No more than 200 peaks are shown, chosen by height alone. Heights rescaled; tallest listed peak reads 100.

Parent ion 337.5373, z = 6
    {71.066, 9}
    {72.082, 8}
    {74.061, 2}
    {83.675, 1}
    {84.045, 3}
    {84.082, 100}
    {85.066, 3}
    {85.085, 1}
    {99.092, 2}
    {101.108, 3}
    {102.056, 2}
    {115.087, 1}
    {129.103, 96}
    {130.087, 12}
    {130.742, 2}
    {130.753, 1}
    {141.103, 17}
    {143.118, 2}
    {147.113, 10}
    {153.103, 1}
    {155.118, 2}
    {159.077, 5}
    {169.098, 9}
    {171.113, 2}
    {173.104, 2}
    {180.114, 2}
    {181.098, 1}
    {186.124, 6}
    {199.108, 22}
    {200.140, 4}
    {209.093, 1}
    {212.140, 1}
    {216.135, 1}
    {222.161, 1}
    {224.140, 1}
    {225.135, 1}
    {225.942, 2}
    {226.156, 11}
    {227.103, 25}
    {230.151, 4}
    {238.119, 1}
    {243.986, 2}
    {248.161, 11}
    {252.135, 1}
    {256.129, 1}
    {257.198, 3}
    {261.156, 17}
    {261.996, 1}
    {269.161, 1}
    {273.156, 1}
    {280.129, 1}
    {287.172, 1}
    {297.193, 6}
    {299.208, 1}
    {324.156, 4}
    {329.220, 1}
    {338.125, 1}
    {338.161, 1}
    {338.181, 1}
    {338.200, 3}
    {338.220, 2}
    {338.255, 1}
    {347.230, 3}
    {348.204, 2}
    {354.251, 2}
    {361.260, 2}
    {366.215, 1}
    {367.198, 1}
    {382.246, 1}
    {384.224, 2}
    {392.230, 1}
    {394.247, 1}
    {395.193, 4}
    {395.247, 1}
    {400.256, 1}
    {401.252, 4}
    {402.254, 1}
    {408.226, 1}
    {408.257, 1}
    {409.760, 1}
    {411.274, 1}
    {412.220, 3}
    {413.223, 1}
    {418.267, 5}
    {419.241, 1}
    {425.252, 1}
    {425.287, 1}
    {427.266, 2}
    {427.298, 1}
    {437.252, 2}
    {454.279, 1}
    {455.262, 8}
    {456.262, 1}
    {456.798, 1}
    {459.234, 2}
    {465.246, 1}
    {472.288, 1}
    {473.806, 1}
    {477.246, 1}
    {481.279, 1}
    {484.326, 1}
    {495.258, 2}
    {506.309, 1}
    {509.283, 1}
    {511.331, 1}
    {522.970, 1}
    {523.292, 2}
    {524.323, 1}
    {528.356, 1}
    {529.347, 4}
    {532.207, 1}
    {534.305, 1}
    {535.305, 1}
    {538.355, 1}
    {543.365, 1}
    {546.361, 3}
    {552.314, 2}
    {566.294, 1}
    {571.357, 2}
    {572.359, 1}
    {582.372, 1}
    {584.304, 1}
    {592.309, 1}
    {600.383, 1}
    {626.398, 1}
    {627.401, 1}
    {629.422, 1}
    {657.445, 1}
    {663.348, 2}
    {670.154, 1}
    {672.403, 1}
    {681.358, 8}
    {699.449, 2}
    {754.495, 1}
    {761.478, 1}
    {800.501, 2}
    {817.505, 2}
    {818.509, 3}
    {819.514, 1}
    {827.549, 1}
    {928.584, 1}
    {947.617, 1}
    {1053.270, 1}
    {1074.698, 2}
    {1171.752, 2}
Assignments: 72.082 (immonium V), 74.061 (y1^2), 84.045 (immonium E-H2O), 84.082 (immonium K-NH3), 85.085 (immonium K-NH3 13C), 101.108 (immonium K), 102.056 (immonium E), 129.103 (y1-H2O), 130.087 (y1-NH3), 147.113 (y1), 199.108 (a2), 209.093 (b2-H2O), 227.103 (b2), 230.151 (y2-H2O), 238.119 (internal SAP-H2O), 248.161 (y2), 256.129 (internal SAP), 269.161 (internal AKS-H2O), 273.156 (internal KGS), 287.172 (internal AKS), 297.193 (internal PAK), 299.208 (internal KAV), 324.156 (b3), 329.220 (y3-H2O), 347.230 (y3), 354.251 (internal PKK), 367.198 (a4), 384.224 (internal PAKS), 394.247 (internal PAPK), 395.193 (b4), 395.247 (internal PAPK 13C), 400.256 (y4-H2O), 401.252 (internal KKGS), 402.254 (internal KKGS 13C), 409.760 (y8^2), 411.274 (internal PKKG), 418.267 (y4), 425.287 (internal APKK), 455.262 (internal PAKSA), 456.262 (internal PAKSA 13C), 473.806 (y9^2), 523.292 (b5), 528.356 (y5-H2O), 546.361 (y5), 552.314 (internal PAKSAP), 592.309 (b6-H2O), 626.398 (internal PKKGSK), 627.401 (internal PKKGSK 13C), 663.348 (b7-H2O), 681.358 (b7), 800.501 (y8-H2O), 818.509 (y8), 819.514 (y8 13C), 1074.698 (y10), 1171.752 (y11)
ID: PEPAKSAPAPKKGSKKAVTK (99%)
Modifications: none; Elemental formula: C90H158N26O26; Calculated mass: 2019.1841 Da; Precursor error: -1.9 ppm; Intensity explained: 69%; Backbone bonds with an ion: 14 of 19; Order not fixed by the main ion series: P1-E2, S6-A7, P8-A9, G13-K15

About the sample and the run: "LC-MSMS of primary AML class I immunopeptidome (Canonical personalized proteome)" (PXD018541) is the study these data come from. Material from Homo sapiens was analysed. Experimental condition: material: leukemic blasts; clinical group: acute myeloid leukemia; extract: MHC class I peptides. Keep in mind that nobody digested this sample with a protease before measuring it. What were the spectra measured on? Q Exactive HF.